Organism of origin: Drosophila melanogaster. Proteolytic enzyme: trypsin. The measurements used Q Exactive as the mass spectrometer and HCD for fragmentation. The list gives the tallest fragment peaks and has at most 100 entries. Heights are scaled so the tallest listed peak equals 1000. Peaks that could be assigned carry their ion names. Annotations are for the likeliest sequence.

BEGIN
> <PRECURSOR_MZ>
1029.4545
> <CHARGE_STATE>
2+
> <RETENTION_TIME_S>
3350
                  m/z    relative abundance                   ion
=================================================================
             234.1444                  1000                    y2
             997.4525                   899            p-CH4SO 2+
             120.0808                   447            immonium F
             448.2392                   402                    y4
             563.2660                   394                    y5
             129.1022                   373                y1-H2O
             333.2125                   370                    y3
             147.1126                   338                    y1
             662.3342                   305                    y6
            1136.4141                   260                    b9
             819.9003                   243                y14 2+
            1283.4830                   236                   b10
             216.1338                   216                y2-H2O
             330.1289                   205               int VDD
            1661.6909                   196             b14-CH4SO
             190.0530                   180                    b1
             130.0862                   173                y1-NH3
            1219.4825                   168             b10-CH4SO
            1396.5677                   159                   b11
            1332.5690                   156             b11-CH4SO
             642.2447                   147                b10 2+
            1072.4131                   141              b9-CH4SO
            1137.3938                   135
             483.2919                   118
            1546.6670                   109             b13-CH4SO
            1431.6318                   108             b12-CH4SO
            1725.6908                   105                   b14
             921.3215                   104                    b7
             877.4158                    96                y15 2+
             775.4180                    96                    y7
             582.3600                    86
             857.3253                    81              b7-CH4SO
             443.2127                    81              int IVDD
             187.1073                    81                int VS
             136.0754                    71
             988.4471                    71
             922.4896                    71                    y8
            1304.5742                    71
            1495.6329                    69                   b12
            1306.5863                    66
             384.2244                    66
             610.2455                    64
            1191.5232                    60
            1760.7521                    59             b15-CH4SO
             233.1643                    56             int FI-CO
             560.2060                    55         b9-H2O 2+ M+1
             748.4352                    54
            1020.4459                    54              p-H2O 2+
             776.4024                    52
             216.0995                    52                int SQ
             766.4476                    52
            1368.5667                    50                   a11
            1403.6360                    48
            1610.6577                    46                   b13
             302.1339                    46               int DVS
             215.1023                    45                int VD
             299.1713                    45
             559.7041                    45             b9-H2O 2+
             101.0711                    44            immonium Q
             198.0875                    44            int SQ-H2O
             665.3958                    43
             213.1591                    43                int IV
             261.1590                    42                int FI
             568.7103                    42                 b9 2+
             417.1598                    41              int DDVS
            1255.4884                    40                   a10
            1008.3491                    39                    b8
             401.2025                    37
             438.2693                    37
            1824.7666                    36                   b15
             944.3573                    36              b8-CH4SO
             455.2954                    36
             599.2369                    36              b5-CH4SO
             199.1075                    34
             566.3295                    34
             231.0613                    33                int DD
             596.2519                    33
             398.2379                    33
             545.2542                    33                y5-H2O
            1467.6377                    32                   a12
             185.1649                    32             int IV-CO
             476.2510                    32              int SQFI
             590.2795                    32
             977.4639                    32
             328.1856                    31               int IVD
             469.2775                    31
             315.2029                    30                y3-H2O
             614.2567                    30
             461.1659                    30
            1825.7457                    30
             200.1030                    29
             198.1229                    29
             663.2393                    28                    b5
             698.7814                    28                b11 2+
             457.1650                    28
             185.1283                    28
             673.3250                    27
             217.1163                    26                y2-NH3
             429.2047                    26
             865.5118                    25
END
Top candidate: [+42.0106]-M[+15.9949]DDSREESQFIVDDVSK
Reliability: very strong, 99%
Modified residues: acetylation on the N-terminus and oxidation on M1; Intensity explained: 84%; From protein: Dynein light chain Tctex-type (Dlc90F, Q94524); Position in protein: 1-17; Precursor neutral mass: 2056.894 Da